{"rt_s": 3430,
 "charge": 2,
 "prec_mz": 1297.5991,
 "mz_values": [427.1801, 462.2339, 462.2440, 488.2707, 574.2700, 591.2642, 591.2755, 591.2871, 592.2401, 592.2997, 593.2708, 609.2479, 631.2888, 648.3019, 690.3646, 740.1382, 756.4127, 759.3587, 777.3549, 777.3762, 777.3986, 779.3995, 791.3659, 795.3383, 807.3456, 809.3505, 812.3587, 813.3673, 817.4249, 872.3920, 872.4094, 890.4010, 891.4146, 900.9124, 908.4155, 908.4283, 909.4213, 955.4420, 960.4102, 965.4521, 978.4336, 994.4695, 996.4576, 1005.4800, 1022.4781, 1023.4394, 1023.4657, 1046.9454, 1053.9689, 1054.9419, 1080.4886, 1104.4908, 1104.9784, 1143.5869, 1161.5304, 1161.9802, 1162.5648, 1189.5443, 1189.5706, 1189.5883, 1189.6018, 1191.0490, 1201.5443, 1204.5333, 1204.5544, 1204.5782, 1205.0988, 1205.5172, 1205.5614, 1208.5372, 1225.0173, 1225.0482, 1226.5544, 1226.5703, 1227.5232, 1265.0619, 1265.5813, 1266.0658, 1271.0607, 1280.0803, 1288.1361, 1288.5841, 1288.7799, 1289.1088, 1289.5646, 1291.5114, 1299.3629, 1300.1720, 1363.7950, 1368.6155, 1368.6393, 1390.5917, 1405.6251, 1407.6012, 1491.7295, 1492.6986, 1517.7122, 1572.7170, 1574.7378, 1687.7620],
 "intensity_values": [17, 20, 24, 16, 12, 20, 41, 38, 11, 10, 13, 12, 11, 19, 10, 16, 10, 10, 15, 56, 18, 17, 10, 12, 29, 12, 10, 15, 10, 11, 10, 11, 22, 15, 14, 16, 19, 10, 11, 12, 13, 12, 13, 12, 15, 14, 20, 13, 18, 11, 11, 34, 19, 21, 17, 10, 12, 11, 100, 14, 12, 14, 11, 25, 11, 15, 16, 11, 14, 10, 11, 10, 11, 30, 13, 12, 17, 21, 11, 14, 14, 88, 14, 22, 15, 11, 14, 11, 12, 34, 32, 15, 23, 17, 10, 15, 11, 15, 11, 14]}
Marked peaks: y3 +WEK at 462.2339; y4 +E at 591.2755; y6 +SV at 777.3762; y8 +DI at 1005.4800; y10 +P[Oxidation]S at 1205.5614; y11 +Y at 1368.6393; y13 +GF at 1572.7170; y17 2+ at 1053.9689; y18 2+ +T at 1104.4908; y20 2+ +SL at 1204.5333; b5 at 488.2707; b6 +C[Carbamidomethyl] at 648.3019; b7 +M[Oxidation] at 795.3383; b8 +I at 908.4155; b9 +N at 1022.4781; b11 +GF at 1226.5544; y6-H2O at 759.3587; y15-H2O 2+ at 891.4146; b8-H2O at 890.4010; b11-H2O at 1208.5372; a9 at 994.4695; prec-H2O 2+ at 1288.5841
Sequences that fit: {"SVSLTC[Carbamidomethyl]M[Oxidation]INGFYP[Oxidation]SDISVEWEK": "very low, 30%"}

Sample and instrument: Sample source (organism): Candidatus Lokiarchaeum ossiferum. Mild formaldehyde crosslinking, detergent lysis, anti-Lokiactin or IgG magnetic-bead IP; on-bead LysC/trypsin digestion, C18 StageTips; nanoLC (Aurora C18, 60 min gradient) on timsTOF HT in DDA-PASEF mode; FragPipe label-free quantification. Recorded for this sample: material: formaldehyde-crosslinked cell lysate; treatment: anti-Lokiactin antibody pull-down; extract: immunoprecipitation, on-bead digest. The sample was digested using trypsin. Spectra were acquired on timsTOF HT.